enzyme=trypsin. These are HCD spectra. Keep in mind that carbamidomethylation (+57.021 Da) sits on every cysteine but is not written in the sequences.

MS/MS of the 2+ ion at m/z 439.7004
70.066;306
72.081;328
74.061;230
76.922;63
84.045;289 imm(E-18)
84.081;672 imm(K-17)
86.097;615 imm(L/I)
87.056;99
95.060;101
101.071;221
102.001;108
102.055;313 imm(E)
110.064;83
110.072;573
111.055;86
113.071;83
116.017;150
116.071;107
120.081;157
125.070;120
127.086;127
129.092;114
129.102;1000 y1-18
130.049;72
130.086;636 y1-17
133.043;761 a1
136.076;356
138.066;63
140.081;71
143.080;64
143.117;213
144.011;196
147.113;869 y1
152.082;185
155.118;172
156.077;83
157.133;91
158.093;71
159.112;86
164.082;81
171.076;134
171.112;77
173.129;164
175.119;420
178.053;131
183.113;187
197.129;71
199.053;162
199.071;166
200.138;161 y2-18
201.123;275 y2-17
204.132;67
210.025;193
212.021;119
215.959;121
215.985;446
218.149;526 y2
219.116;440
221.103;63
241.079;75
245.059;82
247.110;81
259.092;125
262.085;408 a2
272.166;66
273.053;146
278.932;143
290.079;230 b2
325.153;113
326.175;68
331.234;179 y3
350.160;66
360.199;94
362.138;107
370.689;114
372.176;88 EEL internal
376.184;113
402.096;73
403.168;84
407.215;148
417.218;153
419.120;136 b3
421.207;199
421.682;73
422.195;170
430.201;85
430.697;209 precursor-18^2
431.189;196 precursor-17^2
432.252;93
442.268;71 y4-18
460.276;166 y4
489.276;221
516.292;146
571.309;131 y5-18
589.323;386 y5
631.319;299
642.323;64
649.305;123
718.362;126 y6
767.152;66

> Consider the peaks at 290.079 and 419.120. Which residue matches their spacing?
Subtraction gives 129.041, which matches the residue mass of glutamate (E) (129.043).

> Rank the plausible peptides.
CEEELAK, probability 99%

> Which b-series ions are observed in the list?
b2 and b3.